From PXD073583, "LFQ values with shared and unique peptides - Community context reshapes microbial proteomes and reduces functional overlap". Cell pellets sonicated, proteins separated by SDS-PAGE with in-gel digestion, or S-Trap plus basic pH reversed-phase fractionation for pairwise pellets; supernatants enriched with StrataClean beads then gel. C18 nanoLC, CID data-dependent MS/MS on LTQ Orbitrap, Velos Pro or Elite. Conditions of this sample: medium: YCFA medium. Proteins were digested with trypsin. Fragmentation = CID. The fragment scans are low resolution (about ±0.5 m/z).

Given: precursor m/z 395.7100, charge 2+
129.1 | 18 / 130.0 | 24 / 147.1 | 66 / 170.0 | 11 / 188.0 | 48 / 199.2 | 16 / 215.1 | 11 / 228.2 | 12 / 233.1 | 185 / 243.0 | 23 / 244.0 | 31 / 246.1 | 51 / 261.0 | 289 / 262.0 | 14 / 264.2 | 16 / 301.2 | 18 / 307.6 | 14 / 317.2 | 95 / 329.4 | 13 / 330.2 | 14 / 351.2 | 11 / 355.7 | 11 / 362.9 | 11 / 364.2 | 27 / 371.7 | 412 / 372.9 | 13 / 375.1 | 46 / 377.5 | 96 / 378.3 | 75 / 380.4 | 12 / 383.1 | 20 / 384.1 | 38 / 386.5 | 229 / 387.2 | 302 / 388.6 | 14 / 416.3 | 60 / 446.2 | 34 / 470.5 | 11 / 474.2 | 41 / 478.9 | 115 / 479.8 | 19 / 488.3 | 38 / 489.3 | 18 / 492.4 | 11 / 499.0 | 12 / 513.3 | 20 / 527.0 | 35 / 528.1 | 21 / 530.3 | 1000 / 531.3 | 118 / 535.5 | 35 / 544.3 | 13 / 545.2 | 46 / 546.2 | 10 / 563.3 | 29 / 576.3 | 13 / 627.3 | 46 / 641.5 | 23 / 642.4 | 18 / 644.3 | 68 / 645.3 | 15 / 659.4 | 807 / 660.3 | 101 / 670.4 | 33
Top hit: MENVAVK
Assignment confidence: 0.99
PTMs: none
Theoretical neutral mass: 789.4055 Da
Mass error: -0.0 ppm
Share of listed intensity explained: 66%
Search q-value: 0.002
Protein: Xaa-Pro aminopeptidase (SAMN02745229_03737, A0A1M6EIM7)
Position in protein: 14-20
Fragment ions:
129.1 | 18 = ? / 130.0 | 24 = y1-NH3 / 147.1 | 66 = y1 / 170.0 | 11 = ? / 188.0 | 48 = ? / 199.2 | 16 = ? / 215.1 | 11 = ? / 228.2 | 12 = ? / 233.1 | 185 = a2 / 243.0 | 23 = b2-H2O / 244.0 | 31 = ? / 246.1 | 51 = y2 / 261.0 | 289 = b2 / 262.0 | 14 = ? / 264.2 | 16 = ? / 301.2 | 18 = ? / 307.6 | 14 = ? / 317.2 | 95 = y3 / 329.4 | 13 = ? / 330.2 | 14 = ? / 351.2 | 11 = ? / 355.7 | 11 = ? / 362.9 | 11 = ? / 364.2 | 27 = ? / 371.7 | 412 = ? / 372.9 | 13 = ? / 375.1 | 46 = b3 / 377.5 | 96 = ? / 378.3 | 75 = ? / 380.4 | 12 = ? / 383.1 | 20 = ? / 384.1 | 38 = ? / 386.5 | 229 = prec-H2O^2+ / 387.2 | 302 = ? / 388.6 | 14 = ? / 416.3 | 60 = y4 / 446.2 | 34 = a4 / 470.5 | 11 = ? / 474.2 | 41 = b4 / 478.9 | 115 = ? / 479.8 | 19 = ? / 488.3 | 38 = ? / 489.3 | 18 = ? / 492.4 | 11 = ? / 499.0 | 12 = ? / 513.3 | 20 = ? / 527.0 | 35 = ? / 528.1 | 21 = ? / 530.3 | 1000 = y5 / 531.3 | 118 = y5 isotope / 535.5 | 35 = ? / 544.3 | 13 = ? / 545.2 | 46 = b5 / 546.2 | 10 = b5 isotope / 563.3 | 29 = ? / 576.3 | 13 = ? / 627.3 | 46 = b6-NH3 / 641.5 | 23 = ? / 642.4 | 18 = ? / 644.3 | 68 = b6 / 645.3 | 15 = b6 isotope / 659.4 | 807 = y6 / 660.3 | 101 = y6 isotope / 670.4 | 33 = ?